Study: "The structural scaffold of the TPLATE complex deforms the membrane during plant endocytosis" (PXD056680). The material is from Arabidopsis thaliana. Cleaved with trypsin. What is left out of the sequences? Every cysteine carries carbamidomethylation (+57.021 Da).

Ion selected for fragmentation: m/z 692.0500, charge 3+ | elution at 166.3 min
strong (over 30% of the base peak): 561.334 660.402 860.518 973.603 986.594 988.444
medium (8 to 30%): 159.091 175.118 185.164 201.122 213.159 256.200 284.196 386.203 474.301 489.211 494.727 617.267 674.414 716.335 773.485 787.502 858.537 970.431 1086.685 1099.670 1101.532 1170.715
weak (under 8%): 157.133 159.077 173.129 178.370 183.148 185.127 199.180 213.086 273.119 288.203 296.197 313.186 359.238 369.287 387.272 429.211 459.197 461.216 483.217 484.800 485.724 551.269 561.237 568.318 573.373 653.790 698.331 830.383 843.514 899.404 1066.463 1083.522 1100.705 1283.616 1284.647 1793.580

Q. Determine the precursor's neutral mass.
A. M = (m/z − 1.00728) × 3 = 2073.128 Da.

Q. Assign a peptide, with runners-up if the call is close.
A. SASGWQVSNALISLVSSVLR
P(correct): 0.99

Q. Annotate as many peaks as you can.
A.
175.118  y1
288.203  y2
387.272  y3
474.301  y4
561.334  y5
660.402  y6
773.485  y7
860.518  y8
973.603  y9
1086.685  y10
159.077  b2
489.211  b5
617.267  b6
716.335  b7
988.444  b10
1101.532  b11
698.331  b7-H2O
899.404  b9-H2O
970.431  b10-H2O
1083.522  b11-H2O
461.216  a5
157.133  int AL-CO
173.129  int IS-CO
185.127  int AL
185.164  int LV-CO
201.122  int IS
213.159  int LV
273.119  int SNA
386.203  int SNAL
429.211  int QVSN
459.197  int SGWQ
159.091  W immonium